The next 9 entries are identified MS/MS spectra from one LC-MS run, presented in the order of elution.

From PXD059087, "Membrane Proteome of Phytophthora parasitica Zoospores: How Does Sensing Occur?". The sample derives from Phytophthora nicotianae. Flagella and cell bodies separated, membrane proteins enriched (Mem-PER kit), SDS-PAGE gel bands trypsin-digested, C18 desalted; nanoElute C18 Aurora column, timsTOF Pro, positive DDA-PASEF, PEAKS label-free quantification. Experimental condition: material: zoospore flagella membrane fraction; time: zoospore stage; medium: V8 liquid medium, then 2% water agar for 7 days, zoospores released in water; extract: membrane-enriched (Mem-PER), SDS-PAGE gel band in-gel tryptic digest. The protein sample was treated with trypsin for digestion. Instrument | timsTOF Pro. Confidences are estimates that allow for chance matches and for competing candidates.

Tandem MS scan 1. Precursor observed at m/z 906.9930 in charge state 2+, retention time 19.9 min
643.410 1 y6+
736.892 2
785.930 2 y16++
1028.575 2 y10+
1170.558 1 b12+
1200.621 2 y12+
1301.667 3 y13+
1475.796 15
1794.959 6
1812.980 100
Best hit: EIVAVTGDGVNDSPALKK
Posterior probability: 90%
Next best: none in contention
Matched intensity: 9% | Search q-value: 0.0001

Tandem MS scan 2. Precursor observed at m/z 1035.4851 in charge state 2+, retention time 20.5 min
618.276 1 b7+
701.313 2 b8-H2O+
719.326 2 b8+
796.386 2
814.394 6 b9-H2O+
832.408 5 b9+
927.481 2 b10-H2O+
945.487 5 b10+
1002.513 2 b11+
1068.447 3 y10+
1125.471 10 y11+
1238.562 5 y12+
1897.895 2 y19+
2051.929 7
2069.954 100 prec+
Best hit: ATESGATTIIGGGDTATC(cam)C(cam)VK
Posterior probability: 90%
Next best: none in contention
Matched intensity: 94% | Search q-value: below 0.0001 | From protein: Phosphoglycerate kinase (AM587_10005329, W2GFK5)

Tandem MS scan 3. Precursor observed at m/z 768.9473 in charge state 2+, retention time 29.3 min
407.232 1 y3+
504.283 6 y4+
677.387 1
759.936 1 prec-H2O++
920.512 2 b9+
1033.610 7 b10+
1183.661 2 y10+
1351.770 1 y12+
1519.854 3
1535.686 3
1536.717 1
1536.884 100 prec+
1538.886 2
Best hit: KGPAPLNLEIPPYK
Posterior probability: 90%
Next best: none in contention
Matched intensity: 92% | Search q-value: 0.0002

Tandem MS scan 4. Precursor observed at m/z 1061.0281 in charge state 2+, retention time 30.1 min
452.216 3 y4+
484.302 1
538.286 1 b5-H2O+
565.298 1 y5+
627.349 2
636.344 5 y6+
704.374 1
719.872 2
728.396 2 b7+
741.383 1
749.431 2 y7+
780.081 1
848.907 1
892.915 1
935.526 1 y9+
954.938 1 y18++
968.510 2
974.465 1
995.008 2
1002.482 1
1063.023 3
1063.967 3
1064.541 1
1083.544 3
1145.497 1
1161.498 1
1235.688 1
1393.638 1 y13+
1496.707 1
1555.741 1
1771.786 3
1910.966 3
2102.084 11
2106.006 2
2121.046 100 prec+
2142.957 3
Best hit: LVVDEATNDDNSVIALSM(ox)AK
Posterior probability: 90%
Next best: none in contention
Matched intensity: 69% | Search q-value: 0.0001 | From protein: Cell division control protein 48 (AM587_10011467, W2I822)

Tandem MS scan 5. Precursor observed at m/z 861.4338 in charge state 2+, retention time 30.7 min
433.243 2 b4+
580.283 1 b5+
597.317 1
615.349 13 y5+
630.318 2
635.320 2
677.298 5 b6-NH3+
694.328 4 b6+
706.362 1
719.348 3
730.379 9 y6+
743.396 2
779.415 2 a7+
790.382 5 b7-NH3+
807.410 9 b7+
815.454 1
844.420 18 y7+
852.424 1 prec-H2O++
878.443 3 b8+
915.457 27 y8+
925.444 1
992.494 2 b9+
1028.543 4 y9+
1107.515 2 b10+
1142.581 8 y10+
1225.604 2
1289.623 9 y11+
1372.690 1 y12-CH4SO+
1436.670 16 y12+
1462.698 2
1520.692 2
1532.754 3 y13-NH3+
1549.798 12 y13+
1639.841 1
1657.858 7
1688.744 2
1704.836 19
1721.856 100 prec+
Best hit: TALFM(ox)NLANDPTIER
Posterior probability: 99%
Next best: none in contention
Matched intensity: 84% | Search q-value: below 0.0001

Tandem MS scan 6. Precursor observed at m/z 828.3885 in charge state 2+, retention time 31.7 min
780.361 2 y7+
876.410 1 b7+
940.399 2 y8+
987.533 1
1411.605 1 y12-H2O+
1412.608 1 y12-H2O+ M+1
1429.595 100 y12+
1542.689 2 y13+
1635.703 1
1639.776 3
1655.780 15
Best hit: IIPNFMC(cam)QGGDFTR
Posterior probability: 90%
Next best: none in contention
Matched intensity: 84% | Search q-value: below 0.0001

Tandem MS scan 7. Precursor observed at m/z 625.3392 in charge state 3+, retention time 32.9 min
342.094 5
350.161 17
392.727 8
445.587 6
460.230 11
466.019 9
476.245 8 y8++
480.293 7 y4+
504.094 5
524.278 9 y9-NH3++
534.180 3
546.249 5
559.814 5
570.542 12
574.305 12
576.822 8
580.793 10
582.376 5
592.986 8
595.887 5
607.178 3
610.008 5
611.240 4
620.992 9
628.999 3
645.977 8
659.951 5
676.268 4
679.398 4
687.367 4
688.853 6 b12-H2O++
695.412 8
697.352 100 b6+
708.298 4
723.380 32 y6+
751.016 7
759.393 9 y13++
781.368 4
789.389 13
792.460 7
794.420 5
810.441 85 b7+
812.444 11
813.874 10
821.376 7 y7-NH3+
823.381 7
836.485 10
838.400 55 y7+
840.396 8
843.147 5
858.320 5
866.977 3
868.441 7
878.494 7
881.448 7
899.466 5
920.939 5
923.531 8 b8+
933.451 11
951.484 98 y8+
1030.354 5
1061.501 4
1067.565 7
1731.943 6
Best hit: DLKPENLLLDNEGYIK
Posterior probability: 90%
Next best: none in contention
Matched intensity: 55% | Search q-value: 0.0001

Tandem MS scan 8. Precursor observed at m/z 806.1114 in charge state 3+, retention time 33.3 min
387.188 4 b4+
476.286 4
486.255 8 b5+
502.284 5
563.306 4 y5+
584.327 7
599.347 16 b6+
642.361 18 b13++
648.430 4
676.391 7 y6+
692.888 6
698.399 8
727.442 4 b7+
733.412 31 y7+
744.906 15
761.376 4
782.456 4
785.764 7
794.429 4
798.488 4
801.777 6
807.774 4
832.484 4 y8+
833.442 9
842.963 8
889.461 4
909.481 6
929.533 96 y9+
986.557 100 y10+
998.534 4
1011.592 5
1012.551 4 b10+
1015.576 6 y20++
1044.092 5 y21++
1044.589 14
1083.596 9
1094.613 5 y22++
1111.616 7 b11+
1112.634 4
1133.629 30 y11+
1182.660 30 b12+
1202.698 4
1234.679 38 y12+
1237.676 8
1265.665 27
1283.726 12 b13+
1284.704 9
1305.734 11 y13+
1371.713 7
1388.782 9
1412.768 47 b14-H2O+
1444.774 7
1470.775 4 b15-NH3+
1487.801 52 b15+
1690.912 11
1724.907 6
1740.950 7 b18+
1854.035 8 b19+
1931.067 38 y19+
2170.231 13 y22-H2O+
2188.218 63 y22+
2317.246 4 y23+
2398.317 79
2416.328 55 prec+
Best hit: VETGVIKPGMVATFGPVGLSTEVK
Posterior probability: 99%
Next best: none in contention
Matched intensity: 70% | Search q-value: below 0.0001

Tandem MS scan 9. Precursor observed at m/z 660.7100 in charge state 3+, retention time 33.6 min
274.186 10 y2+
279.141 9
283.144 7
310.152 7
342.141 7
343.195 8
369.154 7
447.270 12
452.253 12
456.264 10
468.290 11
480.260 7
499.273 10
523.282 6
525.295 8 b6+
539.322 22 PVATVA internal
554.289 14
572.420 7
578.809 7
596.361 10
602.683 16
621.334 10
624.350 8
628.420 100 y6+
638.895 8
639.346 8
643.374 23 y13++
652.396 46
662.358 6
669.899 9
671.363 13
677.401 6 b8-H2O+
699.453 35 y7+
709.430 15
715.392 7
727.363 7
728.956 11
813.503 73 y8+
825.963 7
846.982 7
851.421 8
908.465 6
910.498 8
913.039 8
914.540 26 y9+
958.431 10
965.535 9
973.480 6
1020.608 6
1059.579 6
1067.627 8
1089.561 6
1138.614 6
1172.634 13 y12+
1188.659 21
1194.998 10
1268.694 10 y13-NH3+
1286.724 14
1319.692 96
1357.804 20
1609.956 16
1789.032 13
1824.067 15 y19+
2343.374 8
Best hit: GVPVATVAIGNSTNAGLLAVR
Posterior probability: 90%
Next best: none in contention
Matched intensity: 36% | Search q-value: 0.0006